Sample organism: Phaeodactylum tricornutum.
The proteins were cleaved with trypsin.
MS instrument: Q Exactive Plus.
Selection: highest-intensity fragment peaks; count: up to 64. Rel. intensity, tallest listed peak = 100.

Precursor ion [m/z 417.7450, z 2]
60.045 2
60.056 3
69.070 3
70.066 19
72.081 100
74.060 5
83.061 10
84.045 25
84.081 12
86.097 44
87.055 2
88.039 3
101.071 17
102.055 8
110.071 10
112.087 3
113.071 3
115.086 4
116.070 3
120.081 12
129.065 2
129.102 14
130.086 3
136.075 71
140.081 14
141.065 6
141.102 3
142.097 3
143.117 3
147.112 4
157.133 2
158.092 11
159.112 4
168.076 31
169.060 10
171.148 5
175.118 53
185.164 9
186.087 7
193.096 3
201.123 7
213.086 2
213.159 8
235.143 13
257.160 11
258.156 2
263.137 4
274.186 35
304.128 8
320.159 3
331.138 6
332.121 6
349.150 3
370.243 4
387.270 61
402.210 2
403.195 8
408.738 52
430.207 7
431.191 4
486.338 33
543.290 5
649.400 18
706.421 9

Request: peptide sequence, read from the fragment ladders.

Converting the precursor at m/z 417.7450 (2+) to neutral mass gives 833.475 Da.

From the C-terminus, the y series, with water plus one proton (19.018) as its origin:
y1 175.118: +156.100 = R
y2 274.186: +99.068 = V
y3 387.270: +113.084 = L/I
y4 486.338: +99.068 = V
y5 649.400: +163.062 = Y
y6 706.421: +57.021 = G
Whole peptide (MH+) minus the last y ion: 128.06 = Q

With a proton (1.007) as the starting point, the b ladder from the N-terminus reads:
b2 186.087: +185.080 = a mass that would fit A + N, or G + Q
b3 349.150: +163.063 = Y

The matched peptide is QGYVIVR, calculated mass 833.476 Da. The mass differences alone cannot distinguish L from I.

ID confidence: 99%
Peak identities:
72.08 → imm(V)
136.08 → imm(Y)
387.27 → y3+
175.12 → y1+
408.74 → precursor-H2O++
86.10 → imm(L/I)
274.19 → y2+
486.34 → y4+
168.08 → b2-H2O+
84.05 → imm(Q-NH3)
649.40 → y5+
101.07 → a1+
235.14 → internal YV-CO
158.09 → a2+
257.16 → y2-NH3+
169.06 → b2-NH3+
706.42 → y6+
185.16 → internal VI-CO
213.16 → internal VI
430.21 → b4-H2O+
186.09 → b2+
331.14 → b3-H2O+
332.12 → b3-NH3+
543.29 → b5-H2O+
263.14 → internal YV
370.24 → y3-NH3+
431.19 → b4-NH3+
349.15 → b3+
112.09 → imm(R-NH3)
320.16 → internal GYV